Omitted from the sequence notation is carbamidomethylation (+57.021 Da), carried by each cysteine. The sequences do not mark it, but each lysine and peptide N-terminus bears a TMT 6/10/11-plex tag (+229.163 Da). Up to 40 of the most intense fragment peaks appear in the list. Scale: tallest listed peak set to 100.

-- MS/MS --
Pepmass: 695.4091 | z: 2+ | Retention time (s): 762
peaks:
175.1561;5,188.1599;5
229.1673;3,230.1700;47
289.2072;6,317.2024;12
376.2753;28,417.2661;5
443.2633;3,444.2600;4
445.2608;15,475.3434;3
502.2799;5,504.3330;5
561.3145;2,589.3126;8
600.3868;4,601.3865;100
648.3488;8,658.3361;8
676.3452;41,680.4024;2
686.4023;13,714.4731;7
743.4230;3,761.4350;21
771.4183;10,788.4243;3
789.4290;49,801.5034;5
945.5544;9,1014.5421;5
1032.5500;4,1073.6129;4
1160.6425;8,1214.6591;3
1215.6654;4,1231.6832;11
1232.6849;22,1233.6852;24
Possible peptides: {"SQGSSIPQK": 0.99}
Precursor mass error: +0.5 ppm; Matched intensity: 79%; Protein's organism: Gallus gallus; Observed mass: 1388.804 Da
Ions assigned: 230.17 [tag ion], 289.21 [a1], 317.20 [b1], 376.28 [y1], 417.27 [a2], 445.26 [b2], 502.28 [b3], 504.33 [y2], 561.31 [a4], 589.31 [b4], 601.39 [y3], 648.35 [a5], 658.34 [b5-H2O], 676.35 [b5], 686.40 [parent-H2O++], 714.47 [y4], 761.44 [a6], 771.42 [b6-H2O], 789.43 [b6], 801.50 [y5], 945.55 [y7], 1014.54 [b8], 1073.61 [y8]

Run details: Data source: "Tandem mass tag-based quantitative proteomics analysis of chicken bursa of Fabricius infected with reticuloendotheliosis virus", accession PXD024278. The specimen is from Gallus gallus. Experimental condition: strain: specific-pathogen-free chicken; material: bursa of Fabricius; fraction: 5. Peptides were produced with trypsin as the protease. Precursors were fragmented using HCD; instrument: Q Exactive Plus.